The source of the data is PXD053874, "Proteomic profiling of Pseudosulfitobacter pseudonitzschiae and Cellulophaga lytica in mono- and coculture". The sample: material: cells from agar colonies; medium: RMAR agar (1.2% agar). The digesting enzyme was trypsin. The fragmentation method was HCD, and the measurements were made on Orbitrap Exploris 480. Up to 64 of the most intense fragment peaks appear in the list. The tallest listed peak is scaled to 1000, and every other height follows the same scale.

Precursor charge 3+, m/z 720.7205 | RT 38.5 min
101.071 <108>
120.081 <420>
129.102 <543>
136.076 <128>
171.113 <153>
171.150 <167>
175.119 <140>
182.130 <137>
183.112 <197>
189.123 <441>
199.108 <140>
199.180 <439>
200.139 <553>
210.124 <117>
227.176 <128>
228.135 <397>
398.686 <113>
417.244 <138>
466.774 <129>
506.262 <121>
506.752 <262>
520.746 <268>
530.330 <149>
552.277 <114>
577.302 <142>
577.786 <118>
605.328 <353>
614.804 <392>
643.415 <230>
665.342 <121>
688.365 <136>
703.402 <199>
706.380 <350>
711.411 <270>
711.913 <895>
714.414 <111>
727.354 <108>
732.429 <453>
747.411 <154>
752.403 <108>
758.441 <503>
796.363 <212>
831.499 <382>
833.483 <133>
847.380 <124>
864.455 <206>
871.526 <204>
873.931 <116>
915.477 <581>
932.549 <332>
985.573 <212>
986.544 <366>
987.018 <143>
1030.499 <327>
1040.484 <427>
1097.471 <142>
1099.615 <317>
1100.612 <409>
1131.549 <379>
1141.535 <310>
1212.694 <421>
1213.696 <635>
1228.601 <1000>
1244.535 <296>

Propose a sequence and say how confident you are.
- LIKETFVTPTDYRYPFLG [0.99]

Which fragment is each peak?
[(120.081, "immonium F"), (136.076, "immonium Y"), (171.113, "y2-18"), (189.123, "y2"), (199.180, "a2"), (227.176, "b2"), (466.774, "b8^2+"), (506.262, "int(KETF)"), (506.752, "y8-18^2+"), (614.804, "y10^2+"), (714.414, "b6-18"), (732.429, "b6"), (752.403, "y6"), (796.363, "int(PTDYRY)"), (831.499, "b7"), (864.455, "b14^2+"), (915.477, "y7"), (932.549, "b8"), (1030.499, "y8"), (1131.549, "y9"), (1228.601, "y10")]
Probably co-isolated: QVLNNIDLLIER [z=2] - y1 175.119, b2 228.135, y3 417.244, y4 530.330, y5 643.415, y6 758.441, y7 871.526, y8 985.573, y9 1099.615, y10 1212.694